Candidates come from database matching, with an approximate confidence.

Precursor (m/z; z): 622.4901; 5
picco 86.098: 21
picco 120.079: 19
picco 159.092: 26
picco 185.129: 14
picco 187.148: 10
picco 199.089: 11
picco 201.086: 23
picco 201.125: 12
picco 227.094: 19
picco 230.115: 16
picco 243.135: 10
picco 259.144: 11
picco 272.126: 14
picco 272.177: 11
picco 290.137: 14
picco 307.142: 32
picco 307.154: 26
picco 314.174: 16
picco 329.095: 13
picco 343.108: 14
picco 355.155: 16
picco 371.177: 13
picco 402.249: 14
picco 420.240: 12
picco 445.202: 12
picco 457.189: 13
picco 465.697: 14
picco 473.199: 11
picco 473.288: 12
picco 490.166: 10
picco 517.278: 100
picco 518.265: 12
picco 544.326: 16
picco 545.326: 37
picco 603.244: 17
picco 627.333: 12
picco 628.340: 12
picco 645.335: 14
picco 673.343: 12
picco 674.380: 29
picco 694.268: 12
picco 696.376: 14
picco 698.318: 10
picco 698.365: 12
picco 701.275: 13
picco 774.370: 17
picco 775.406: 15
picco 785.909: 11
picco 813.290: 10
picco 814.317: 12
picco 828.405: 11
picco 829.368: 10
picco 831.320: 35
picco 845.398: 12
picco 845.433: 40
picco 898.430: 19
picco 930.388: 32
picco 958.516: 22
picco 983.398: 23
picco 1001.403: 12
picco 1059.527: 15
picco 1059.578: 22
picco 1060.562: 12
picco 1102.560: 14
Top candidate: TQDQDENVALEAC(cam)EFWLTLAEQPIC(cam)K, probability 0.90
PTMs: carbamidomethylation on C13 and carbamidomethylation on C25
Formula: C134H206N34O47S2
Theoretical neutral mass: 3107.4216 Da
Error: -2.4 ppm
Backbone bonds with an ion: 11 of 25
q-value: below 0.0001
Taxon: Homo sapiens
Measured neutral mass: 3107.414 Da
Stretches of unproven order: T1-Q2, D3-Q4, D5-N7, L10-T18, P23-I24, C25-K26
Peak identities: 307.142 y2+ | 517.278 y4+ | 259.144 y4++ | 645.335 y5+ | 774.370 y6+ | 845.433 y7+ | 958.516 y8+ | 230.115 b2+ | 473.199 b4+ | 831.320 b7+ | 930.388 b8+ | 1001.403 b9+ | 828.405 y7-NH3+ | 813.290 b7-H2O+ | 983.398 b9-H2O+ | 445.202 a4+ | 185.129 internal AL | 201.086 internal EA | 243.135 internal LE | 314.174 internal ALE | 371.177 internal PIC(cam) | 86.098 immonium L/I | 120.079 immonium F | 159.092 immonium W

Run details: Derived from Homo sapiens. The sample: material: induced pluripotent stem cells; strain: 32R1-P32. The proteins were cleaved with trypsin. Instrument | TripleTOF 5600.